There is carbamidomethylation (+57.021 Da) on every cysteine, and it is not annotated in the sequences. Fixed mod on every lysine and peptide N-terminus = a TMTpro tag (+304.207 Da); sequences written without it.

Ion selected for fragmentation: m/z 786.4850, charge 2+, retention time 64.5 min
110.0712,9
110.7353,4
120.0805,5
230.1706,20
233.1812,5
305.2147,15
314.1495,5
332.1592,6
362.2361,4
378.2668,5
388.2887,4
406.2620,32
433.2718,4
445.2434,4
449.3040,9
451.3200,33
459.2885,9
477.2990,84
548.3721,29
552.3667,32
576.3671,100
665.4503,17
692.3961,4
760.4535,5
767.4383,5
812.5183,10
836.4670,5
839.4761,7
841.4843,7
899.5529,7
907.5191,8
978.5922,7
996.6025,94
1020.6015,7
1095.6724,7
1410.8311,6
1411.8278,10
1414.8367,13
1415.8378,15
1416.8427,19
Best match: TAVPSFLTK
Probability: 99%
Alternatives: none close
Modified residues: only the fixed ones
Theoretical neutral mass: 1570.9580 Da
Precursor mass error: -1.6 ppm
Explained intensity: 79%
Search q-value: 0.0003
Protein: UAP56-interacting factor (FYTTD1, Q96QD9)
Measured neutral mass: 1570.955 Da
Ions assigned: imm. F at 120.0805; intact tag at 305.2147; int(PSF-H2O) at 314.1495; int(PSF) at 332.1592; a1 at 378.2668; b1 at 406.2620; int(PSFL) at 445.2434; a2 at 449.3040; y1 at 451.3200; b2-H2O at 459.2885; b2 at 477.2990; a3 at 548.3721; y2 at 552.3667; b3 at 576.3671; y3 at 665.4503; b5 at 760.4535; y4 at 812.5183; y5 at 899.5529; b6 at 907.5191; y6-H2O at 978.5922; y6 at 996.6025; b7 at 1020.6015; y7 at 1095.6724

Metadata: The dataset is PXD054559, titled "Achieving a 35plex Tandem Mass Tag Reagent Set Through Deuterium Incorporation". Sample organism: Homo sapiens. Sample details: material: cells. Proteolysis: trypsin. MS2 fragmentation method: HCD.